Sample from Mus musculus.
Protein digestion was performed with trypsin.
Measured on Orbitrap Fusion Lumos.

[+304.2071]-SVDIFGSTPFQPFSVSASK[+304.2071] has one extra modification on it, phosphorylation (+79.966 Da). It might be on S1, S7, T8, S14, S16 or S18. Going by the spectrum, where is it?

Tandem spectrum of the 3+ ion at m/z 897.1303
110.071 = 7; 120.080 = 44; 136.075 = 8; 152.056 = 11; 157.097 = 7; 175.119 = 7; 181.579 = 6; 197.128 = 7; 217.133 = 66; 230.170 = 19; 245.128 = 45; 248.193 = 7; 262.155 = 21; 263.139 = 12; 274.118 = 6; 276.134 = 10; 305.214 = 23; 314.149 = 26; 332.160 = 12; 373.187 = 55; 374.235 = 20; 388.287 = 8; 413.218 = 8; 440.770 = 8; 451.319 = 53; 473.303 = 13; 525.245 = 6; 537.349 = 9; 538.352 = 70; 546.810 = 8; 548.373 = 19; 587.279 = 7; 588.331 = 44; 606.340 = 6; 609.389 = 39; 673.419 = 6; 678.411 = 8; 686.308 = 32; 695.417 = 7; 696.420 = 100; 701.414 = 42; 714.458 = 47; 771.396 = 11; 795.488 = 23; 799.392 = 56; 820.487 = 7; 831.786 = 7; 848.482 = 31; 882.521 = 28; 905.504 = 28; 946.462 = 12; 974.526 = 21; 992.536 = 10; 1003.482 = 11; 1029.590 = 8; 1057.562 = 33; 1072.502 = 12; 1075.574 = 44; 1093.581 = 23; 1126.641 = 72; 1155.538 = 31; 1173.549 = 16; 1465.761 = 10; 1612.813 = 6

The modified residue is S1: [+304.2071]-S[+79.9663]VDIFGSTPFQPFSVSASK[+304.2071]. Judged by b3 at 686.308, b4 at 799.392 and b5 at 946.462, the fit is to S1 and not to S7. Take b3 at 686.308, b4 at 799.392 and b5 at 946.462: this evidence fits S1 and not T8. A modification at S1 accounts for b3 at 686.308, b4 at 799.392 and y8 at 1126.641, whereas one at S14 does not.

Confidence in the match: 99%
Assignments: 451.319: y1; 538.352: y2; 609.389: y3; 696.420: y4; 795.488: y5; 882.521: y6; 1029.590: y7; 1126.641: y8; 686.308: b3; 799.392: b4; 946.462: b5; 1003.482: b6; 678.411: y4-H2O; 473.303: b2-H3PO4; 588.331: b3-H3PO4; 701.414: b4-H3PO4; 848.482: b5-H3PO4; 905.504: b6-H3PO4; 992.536: b7-H3PO4; 1072.502: b7-H2O; 1093.581: b8-H3PO4; 1173.549: b8-H2O; 1465.761: b11-H3PO4; 771.396: a4; 217.133: int(PF-CO); 245.128: int(PF); 276.134: int(FQ); 314.149: int(PFS-H2O); 332.160: int(PFS); 373.187: int(PFQ); 120.080: imm F; 305.214: whole tag